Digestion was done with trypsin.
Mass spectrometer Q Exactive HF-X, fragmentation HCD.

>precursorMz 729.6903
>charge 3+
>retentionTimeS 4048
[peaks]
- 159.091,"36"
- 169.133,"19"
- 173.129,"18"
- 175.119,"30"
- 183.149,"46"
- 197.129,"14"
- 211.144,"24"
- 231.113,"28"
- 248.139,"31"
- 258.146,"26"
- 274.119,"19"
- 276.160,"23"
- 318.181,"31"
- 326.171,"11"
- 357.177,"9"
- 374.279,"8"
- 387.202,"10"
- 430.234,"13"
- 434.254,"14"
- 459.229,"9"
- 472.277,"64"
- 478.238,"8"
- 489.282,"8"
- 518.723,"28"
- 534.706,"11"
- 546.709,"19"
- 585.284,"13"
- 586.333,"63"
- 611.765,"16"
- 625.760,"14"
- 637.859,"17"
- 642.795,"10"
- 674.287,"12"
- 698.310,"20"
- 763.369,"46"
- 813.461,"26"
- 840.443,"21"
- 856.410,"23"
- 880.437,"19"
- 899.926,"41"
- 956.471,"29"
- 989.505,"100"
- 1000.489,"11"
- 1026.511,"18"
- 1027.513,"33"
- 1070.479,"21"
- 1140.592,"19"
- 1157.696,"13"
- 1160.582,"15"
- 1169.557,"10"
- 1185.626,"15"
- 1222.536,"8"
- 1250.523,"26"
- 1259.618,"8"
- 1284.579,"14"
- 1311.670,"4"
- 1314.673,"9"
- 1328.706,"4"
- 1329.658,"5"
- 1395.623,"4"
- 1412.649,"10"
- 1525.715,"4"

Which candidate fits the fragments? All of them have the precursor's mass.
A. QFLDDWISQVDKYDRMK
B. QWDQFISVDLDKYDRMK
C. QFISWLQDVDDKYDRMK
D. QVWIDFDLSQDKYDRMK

It's C: QFISWLQDVDDKYDRMK. Matched b and y ions stand at 5 for A, 3 for B, 14 for C and 3 for D.

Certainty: almost certain, 99%
What each peak is:
y3: 434.254
y6: 840.443
y7^2: 478.238
y8: 1070.479
y9: 1169.557
y9^2: 585.284
y10: 1284.579
y10^2: 642.795
y11: 1412.649
y12: 1525.715
y12^2: 763.369
y13^2: 856.410
y14^2: 899.926
y15^2: 956.471
y11-17: 1395.623
y11-17^2: 698.310
b4-17: 459.229
b8-18: 1000.489
a2: 248.139
internal LQD: 357.177
internal ISW: 387.202
immonium W: 159.091